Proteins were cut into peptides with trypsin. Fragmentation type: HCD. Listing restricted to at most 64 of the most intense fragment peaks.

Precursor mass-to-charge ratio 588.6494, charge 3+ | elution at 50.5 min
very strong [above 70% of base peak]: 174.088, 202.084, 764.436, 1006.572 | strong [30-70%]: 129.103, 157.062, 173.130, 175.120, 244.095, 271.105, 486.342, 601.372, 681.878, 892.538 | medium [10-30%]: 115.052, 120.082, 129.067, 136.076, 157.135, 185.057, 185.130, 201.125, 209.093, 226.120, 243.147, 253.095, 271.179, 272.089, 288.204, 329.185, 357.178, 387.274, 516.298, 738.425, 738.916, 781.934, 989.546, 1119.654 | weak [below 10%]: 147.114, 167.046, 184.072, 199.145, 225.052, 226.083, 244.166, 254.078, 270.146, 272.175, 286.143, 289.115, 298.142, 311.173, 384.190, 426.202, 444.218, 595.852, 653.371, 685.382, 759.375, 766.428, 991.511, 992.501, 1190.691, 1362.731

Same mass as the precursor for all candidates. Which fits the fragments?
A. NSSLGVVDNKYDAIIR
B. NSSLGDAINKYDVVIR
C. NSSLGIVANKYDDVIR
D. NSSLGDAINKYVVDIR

Answer: B

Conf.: very strong, 99%
Peak identities:
136.076: immonium Y
157.135: AI-CO internal
173.130: SL-CO internal
174.088: a2
175.120: y1
184.072: b2-H2O
185.057: b2-NH3
185.130: AI internal
199.145: VV internal
201.125: SL internal
202.084: b2
243.147: NK internal
244.095: GDA internal
271.105: b3-H2O
271.179: y2-NH3
272.089: b3-NH3
286.143: LGD internal
288.204: y2
289.115: b3
357.178: LGDA internal
384.190: b4-H2O
387.274: y3
486.342: y4
595.852: y10 2+
601.372: y5
653.371: y11 2+
681.878: y12 2+
738.425: y13 2+
764.436: y6
781.934: y14 2+
892.538: y7
989.546: y8-NH3
1006.572: y8
1119.654: y9
1190.691: y10
1362.731: y12